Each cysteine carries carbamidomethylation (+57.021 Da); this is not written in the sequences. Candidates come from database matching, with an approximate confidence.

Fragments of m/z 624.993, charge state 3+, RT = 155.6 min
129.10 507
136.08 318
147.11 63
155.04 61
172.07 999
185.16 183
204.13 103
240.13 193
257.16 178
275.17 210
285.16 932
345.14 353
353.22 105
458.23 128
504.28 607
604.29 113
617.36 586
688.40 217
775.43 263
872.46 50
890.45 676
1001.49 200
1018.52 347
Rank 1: GNLLSEQIQDSALTQAGK
Estimated confidence: 0.99
Modified residues: none; Calculated monoisotopic mass: 1871.9589 Da; Cleavages seen: 11 of 17; Protein match: Flagellar M-ring protein (fliF, Q88ET4); Precursor neutral mass: 1871.957 Da; Residues the ladder does not order: G1-N2, L4-I8, T14-Q15
Explained peaks:
* 129.10 = y1-H2O
* 147.11 = y1
* 155.04 = b2-NH3
* 172.07 = b2
* 204.13 = y2
* 257.16 = a3
* 275.17 = y3
* 285.16 = b3
* 345.14 = int. SEQ
* 458.23 = int. LSEQ
* 504.28 = y5
* 617.36 = y6
* 688.40 = y7
* 775.43 = y8
* 872.46 = y9-H2O
* 890.45 = y9
* 1001.49 = y10-NH3
* 1018.52 = y10

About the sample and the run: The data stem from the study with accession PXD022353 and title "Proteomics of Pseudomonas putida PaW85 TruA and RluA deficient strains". The sample was taken from Pseudomonas putida KT2440. Recorded for this sample: strain: PaW85 (KT2440 isogenic); material: whole cells; genotype: truA deletion; medium: M9 glucose + casamino acids; time: mid-log phase. Proteins were cut into peptides with trypsin. Note that the instrument was LTQ Orbitrap XL.